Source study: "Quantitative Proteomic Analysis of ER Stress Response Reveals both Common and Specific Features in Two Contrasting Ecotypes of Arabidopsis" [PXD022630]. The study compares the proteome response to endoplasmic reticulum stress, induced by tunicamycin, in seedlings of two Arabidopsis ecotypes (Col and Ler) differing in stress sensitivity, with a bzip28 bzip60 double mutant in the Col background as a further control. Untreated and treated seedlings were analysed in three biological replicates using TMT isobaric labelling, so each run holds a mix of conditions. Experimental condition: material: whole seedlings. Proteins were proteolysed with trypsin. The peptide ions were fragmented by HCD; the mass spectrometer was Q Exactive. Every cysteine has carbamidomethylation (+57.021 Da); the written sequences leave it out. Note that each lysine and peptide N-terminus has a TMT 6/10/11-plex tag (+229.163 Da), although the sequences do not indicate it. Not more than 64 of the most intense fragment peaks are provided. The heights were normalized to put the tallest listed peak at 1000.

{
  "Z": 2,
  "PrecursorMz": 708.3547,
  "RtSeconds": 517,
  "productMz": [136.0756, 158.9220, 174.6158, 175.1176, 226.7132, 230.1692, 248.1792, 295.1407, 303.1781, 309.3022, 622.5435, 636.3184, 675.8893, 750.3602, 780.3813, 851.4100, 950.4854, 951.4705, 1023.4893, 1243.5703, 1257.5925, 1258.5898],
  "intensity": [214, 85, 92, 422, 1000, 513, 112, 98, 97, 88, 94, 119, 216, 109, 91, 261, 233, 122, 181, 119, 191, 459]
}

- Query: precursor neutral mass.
  1414.695 Da [(m/z − 1.00728) × 2].

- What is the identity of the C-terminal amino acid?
  Arginine, written R.

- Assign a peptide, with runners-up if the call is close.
  YNENTVYQR 99%

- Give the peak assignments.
  * 230.1692 = intact tag
* 175.1176 = y1
* 851.4100 = b5
* 950.4854 = b6
* 136.0756 = immonium Y
* 1023.4893 = y8
* 636.3184 = b3
* 750.3602 = b4
* 303.1781 = y2

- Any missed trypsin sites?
  No.